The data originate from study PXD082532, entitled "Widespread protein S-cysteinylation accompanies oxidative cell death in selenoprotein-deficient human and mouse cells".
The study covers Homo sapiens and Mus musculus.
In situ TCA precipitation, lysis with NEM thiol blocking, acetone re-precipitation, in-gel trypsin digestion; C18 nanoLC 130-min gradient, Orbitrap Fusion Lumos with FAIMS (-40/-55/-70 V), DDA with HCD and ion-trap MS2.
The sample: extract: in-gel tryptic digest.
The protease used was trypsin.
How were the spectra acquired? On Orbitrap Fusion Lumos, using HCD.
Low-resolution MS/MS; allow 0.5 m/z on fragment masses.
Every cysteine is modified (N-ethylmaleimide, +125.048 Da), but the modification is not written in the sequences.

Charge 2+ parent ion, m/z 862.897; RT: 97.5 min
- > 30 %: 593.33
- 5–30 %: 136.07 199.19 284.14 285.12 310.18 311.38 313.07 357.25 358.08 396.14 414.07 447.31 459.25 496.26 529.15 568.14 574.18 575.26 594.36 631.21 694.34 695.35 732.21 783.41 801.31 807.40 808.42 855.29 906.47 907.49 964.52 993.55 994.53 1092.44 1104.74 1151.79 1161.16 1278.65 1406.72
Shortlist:
1. CETDGTSVLTPWYK (very strong)
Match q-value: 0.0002; Protein match: Nuclear cap-binding protein subunit 1 (NCBP1, Q09161); Protein's organism: Homo sapiens; Order taken from the database: C1-E2, Y13-K14
Peak labels: {"Y immonium": 136.07, "y2": 310.18, "b2": 358.08, "b3": 459.25, "y3": 496.26, "b4": 574.18, "y4-H2O": 575.26, "y4": 593.33, "y4 isotope": 594.36, "b5": 631.21, "y5": 694.34, "b6": 732.21, "b7-H2O": 801.31, "y6": 807.40, "y6 isotope": 808.42, "y7": 906.47, "y8": 993.55}